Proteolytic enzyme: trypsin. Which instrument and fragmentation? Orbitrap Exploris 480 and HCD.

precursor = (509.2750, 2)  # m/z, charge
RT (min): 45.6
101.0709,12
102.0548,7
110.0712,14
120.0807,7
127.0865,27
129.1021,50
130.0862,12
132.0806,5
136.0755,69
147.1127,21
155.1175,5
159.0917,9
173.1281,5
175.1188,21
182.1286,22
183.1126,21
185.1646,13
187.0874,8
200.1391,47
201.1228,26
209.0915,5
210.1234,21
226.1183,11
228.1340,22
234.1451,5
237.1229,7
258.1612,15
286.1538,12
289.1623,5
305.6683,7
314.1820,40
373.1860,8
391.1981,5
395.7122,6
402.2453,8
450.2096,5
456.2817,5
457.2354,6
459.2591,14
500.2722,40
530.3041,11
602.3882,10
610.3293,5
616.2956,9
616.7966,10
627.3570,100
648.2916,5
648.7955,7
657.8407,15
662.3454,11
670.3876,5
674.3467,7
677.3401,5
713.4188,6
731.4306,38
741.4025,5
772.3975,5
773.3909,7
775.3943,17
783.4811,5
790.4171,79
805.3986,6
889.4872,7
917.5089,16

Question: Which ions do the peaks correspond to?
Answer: {"175.12": "y1 +R", "289.16": "y2 +N", "402.25": "y3 +I", "530.30": "y4 +Q", "627.36": "y5 +P", "314.18": "y5²⁺", "790.42": "y6 +Y", "395.71": "y6²⁺", "889.49": "y7 +V", "228.13": "b2 +QV", "391.20": "b3 +Y", "610.33": "y5-NH3", "305.67": "y5-NH3²⁺", "773.39": "y6-NH3", "210.12": "b2-H2O", "373.19": "b3-H2O", "101.07": "a1", "200.14": "a2", "500.27": "prec-H2O²⁺", "226.12": "PQ internal", "136.08": "imm Y"}

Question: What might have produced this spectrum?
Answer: QVYPQINR
Confidence: 90%
Not ruled out: nothing close